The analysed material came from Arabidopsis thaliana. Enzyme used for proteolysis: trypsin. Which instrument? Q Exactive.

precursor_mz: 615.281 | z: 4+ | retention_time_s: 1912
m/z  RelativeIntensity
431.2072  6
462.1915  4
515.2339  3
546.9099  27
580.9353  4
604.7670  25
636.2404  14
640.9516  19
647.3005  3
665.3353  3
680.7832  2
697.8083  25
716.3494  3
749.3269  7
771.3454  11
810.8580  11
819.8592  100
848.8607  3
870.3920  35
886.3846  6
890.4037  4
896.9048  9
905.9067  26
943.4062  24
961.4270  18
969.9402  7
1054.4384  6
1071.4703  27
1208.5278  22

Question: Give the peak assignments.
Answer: 819.8592 y13++ | 870.3920 y14++ | 546.9099 y13+++ | 1071.4703 y9 | 905.9067 y15++ | 697.8083 y11++ | 604.7670 y10++ | 943.4062 y8 | 1208.5278 y10 | 961.4270 y16-NH3++ | 636.2404 y5 | 810.8580 y13-H2O++ | 771.3454 y12++ | 896.9048 y15-H2O++ | 969.9402 y16++ | 749.3269 y6 | 1054.4384 y9-NH3 | 886.3846 y7 | 431.2072 int PFW | 462.1915 y4

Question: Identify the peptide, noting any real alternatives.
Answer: VSEGFQATPFWHQGHIC[+71.0371]DDGR (0.90)

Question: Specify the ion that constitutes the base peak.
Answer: Peak at m/z 819.8592, assigned y13++: the last 13 residues (PFWHQGHICDDGR), charge 2+.

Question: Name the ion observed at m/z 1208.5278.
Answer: The ion y10 gives the peak at m/z 1208.5278; it corresponds to the last 10 residues (HQGHICDDGR), charge 1+.